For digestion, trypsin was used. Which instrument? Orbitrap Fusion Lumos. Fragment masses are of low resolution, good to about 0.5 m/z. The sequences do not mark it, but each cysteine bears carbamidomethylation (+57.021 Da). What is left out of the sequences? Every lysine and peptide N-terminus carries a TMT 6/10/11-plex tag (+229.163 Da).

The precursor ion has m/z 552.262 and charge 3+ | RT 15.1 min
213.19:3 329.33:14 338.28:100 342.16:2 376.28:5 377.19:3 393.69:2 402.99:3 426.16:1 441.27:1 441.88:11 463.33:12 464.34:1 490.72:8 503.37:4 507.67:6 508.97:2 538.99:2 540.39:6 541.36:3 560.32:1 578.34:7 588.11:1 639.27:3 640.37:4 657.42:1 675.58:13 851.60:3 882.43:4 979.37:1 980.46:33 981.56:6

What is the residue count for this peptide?
It contains 11 residues.

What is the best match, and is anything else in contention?
QGGS[+79.9663]PDEPDSK
Confidence: 99%

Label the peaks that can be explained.
338.28 → y4²⁺
980.46 → b7
329.33 → y4-H2O²⁺
675.58 → y4
463.33 → y2
441.88 → b7-H3PO4²⁺
490.72 → b7²⁺ or b8-H3PO4²⁺
578.34 → y3
981.56 → b7+i
376.28 → y1
882.43 → b7-H3PO4
402.99 → y5²⁺
639.27 → b4
508.97 → y7²⁺
464.34 → y2+i